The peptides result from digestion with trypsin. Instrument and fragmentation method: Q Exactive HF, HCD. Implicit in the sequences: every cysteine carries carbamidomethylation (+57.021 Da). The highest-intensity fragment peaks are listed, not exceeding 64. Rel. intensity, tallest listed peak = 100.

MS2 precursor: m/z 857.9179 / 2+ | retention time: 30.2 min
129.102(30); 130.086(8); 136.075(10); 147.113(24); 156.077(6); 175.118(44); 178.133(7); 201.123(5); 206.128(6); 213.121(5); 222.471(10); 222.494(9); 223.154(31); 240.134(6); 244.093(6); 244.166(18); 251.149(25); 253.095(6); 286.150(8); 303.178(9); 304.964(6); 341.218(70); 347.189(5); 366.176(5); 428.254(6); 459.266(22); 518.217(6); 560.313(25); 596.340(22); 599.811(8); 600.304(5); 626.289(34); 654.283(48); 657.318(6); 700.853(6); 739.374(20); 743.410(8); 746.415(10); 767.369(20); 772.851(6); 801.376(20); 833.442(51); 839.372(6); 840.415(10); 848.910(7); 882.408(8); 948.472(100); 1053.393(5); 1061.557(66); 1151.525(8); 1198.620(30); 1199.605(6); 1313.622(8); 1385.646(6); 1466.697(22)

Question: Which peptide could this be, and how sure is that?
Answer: LGGSSDHIDSSVTGVQR 0.99

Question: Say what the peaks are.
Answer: 175.118 is y1, 201.123 is internal VT, 223.154 is internal HI-CO, 251.149 is internal HI, 253.095 is internal DH, 286.150 is y2-NH3, 303.178 is y2, 366.176 is internal DHI, 459.266 is y4, 560.313 is y5, 599.811 is y11 2+, 626.289 is a7, 654.283 is b7, 657.318 is y12 2+, 700.853 is y13 2+, 739.374 is a8, 746.415 is y7, 767.369 is b8, 801.376 is y16 2+, 833.442 is y8, 848.910 is precursor-H2O 2+, 882.408 is b9, 948.472 is y9, 1061.557 is y10, 1198.620 is y11